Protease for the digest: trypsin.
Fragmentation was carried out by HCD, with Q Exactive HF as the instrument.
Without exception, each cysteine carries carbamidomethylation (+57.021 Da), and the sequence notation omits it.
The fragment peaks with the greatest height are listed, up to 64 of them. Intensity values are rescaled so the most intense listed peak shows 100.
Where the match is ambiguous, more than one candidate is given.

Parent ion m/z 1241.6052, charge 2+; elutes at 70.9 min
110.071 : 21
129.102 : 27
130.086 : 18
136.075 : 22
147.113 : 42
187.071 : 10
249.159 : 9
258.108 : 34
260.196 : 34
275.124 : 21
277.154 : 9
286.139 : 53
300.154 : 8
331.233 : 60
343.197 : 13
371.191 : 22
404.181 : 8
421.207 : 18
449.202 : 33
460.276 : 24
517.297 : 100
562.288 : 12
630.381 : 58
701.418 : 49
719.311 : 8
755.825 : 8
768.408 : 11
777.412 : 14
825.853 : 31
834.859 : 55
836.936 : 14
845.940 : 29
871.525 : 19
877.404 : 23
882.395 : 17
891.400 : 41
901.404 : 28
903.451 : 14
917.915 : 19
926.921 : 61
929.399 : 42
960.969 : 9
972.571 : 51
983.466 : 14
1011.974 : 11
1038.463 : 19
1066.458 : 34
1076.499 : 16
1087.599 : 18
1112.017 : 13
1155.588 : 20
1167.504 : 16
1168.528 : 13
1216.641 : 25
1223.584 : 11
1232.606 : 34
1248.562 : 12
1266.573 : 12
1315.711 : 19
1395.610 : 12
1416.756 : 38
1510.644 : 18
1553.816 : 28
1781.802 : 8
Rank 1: GDLYIDDHHTVEDTGLALGEALK, very strong
Modified residues: none; Calculated mass: 2481.2023 Da; Mass error: -2.6 ppm; Matched intensity: 96%; Bonds covered: 21 of 22; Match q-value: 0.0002; Measured neutral mass: 2481.196 Da
Peak annotations:
y5	517.297
b17²⁺	926.921
y3	331.233
y6	630.381
b15²⁺	834.859
b3	286.139
y10	972.571
y7	701.418
y1	147.113
b8	929.399
b16²⁺	891.400
y14	1416.756
b9	1066.458
parent-H2O²⁺	1232.606
y2	260.196
internal GEA	258.108
b4	449.202
b15-H2O²⁺	825.853
y16²⁺	845.940
y15	1553.816
a8	901.404
y1-H2O	129.102
y12	1216.641
y4	460.276
internal ALGE	371.191
immonium Y	136.075
internal HH	275.124
immonium H	110.071
y21²⁺	1155.588
y9	871.525
a9	1038.463
y13	1315.711
b17-H2O²⁺	917.915
a4	421.207
y11	1087.599
b13	1510.644
y1-NH3	130.086
b16-H2O²⁺	882.395
b10	1167.504
b20²⁺	1076.499
y16-H2O²⁺	836.936
y17²⁺	903.451
b18²⁺	983.466
y15²⁺	777.412
b21²⁺	1112.017
internal TGLA	343.197
b12	1395.610
b11	1266.573
b5	562.288
b11-H2O	1248.562
b19²⁺	1011.974
y15-H2O²⁺	768.408
internal GE	187.071
y18²⁺	960.969
internal LY-CO	249.159
internal LY	277.154
internal LGE	300.154
b13²⁺	755.825
b16	1781.802